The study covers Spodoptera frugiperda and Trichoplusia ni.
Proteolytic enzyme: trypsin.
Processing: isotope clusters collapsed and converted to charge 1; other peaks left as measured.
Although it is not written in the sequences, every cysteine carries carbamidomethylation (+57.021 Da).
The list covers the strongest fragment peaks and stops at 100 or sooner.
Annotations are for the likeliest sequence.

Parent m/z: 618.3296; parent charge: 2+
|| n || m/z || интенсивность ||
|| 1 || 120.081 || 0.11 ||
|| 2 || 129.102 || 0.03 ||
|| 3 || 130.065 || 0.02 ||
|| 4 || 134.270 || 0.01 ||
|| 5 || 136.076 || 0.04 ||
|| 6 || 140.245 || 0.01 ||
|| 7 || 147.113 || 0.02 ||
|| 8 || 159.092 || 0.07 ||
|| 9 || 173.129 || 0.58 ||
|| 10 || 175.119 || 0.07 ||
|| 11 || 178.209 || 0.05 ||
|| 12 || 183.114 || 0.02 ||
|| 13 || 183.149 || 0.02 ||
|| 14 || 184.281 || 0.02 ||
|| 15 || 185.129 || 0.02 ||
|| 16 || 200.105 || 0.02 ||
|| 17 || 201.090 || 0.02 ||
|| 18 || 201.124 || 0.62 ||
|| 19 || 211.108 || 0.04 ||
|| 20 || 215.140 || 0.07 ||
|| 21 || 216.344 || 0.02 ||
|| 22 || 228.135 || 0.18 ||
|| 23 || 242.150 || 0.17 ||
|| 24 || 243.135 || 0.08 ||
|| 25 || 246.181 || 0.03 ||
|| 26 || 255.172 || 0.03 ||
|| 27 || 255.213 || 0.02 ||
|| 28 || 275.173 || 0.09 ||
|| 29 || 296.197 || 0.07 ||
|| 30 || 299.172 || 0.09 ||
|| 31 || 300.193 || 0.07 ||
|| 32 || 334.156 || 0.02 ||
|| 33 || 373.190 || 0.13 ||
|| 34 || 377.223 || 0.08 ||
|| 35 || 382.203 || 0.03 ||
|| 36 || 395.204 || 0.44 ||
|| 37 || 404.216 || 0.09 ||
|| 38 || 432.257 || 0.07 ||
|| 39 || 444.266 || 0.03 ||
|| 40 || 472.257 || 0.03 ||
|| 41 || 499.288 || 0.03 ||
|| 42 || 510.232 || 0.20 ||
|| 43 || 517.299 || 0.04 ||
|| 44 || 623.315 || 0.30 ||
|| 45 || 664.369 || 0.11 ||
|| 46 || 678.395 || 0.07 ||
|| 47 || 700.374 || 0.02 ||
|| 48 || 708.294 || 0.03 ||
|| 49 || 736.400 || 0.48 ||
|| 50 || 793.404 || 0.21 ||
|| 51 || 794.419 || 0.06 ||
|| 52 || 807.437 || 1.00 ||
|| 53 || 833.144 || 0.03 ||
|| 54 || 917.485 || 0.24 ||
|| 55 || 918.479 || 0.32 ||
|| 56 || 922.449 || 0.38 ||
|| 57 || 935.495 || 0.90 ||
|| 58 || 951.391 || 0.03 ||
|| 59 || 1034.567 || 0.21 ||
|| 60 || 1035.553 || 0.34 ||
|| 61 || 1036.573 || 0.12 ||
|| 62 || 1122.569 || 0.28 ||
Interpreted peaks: 147.113 [y1 +K], 275.173 [y3 +GA], 404.216 [y4 +E], 517.299 [y5 +I], 664.369 [y6 +F], 793.404 [y7 +E], 922.449 [y8 +E], 1035.553 [y9 +L], 1122.569 [y10 +S], 201.124 [b2 +LS], 129.102 [y1-H2O], 499.288 [y5-H2O], 183.114 [b2-H2O], 296.197 [b3-H2O], 173.129 [a2], 120.081 [Imm-F]
Peptide call: LSLEEFIEGAK
Reliability: firm, 99%
Calculated monoisotopic mass: 1234.6445 Da; Precursor error: +0.1 ppm; Cleavages seen: 9 of 10; Neutral mass: 1234.645 Da; Order not fixed by the main ion series: G9-A10